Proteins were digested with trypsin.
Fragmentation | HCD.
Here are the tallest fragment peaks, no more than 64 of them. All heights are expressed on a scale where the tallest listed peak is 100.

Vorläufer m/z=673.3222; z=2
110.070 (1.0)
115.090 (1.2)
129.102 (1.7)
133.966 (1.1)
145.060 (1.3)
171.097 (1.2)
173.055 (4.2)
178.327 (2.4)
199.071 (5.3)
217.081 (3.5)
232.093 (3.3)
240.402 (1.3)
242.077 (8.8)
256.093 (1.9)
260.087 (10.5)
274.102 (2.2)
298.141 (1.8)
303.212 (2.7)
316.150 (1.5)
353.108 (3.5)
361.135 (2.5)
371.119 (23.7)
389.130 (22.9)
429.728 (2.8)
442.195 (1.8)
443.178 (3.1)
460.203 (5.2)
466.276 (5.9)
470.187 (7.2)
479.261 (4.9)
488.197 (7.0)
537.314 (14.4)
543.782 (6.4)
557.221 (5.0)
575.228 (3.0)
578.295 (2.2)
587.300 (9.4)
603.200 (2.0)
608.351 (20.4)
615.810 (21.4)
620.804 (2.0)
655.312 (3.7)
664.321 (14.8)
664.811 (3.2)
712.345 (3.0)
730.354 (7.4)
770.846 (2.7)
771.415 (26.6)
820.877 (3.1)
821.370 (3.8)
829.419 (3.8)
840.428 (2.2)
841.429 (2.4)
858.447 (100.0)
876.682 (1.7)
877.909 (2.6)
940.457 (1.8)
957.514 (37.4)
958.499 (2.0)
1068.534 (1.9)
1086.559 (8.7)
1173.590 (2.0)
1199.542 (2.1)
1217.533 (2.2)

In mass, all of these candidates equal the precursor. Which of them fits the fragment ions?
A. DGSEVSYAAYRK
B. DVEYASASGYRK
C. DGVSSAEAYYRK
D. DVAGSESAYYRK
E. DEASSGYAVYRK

A, peptide DGSEVSYAAYRK.

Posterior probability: 99%
Annotation: 129.102 y1-H2O+, 145.060 a2+, 173.055 b2+, 199.071 internal SE-H2O, 217.081 internal SE, 232.093 a3+, 242.077 b3-H2O+, 256.093 internal GSE-H2O, 260.087 b3+, 274.102 internal GSE, 298.141 internal SEV-H2O, 303.212 y2+, 316.150 internal SEV, 361.135 a4+, 371.119 b4-H2O+, 389.130 b4+, 429.728 y7++, 460.203 a5+, 466.276 y3+, 470.187 b5-H2O+, 479.261 y8++, 488.197 b5+, 537.314 y4+, 543.782 y9++, 557.221 b6-H2O+, 575.228 b6+, 578.295 y10-H2O++, 587.300 y10++, 608.351 y5+, 615.810 y11++, 664.321 p-H2O++, 664.811 p-NH3++, 771.415 y6+, 840.428 y7-H2O+, 858.447 y7+, 957.514 y8+, 1086.559 y9+, 1173.590 y10+, 1199.542 b11+